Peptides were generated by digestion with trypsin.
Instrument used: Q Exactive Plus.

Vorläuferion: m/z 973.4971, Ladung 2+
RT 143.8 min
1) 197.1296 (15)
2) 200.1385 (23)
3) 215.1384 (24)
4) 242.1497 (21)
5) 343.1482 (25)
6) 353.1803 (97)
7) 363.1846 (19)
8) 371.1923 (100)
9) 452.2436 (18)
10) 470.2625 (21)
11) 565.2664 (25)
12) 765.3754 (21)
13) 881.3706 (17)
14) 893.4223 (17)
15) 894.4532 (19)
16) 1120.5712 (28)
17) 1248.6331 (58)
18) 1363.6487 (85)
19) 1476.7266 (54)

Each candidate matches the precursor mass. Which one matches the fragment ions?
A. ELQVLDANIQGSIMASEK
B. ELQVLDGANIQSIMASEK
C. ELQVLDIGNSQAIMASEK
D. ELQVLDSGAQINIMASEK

B
Count of matched b and y ions: 8 for A, 10 for B, 7 for C and 7 for D.

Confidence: 99%
Ions assigned:
a2: 215.1384
int LQ: 242.1497
b3-H2O: 353.1803
y3: 363.1846
b3: 371.1923
b4-H2O: 452.2436
b4: 470.2625
y5: 565.2664
y7: 765.3754
y8: 893.4223
y10: 1120.5712
y12: 1248.6331
y13: 1363.6487
y14: 1476.7266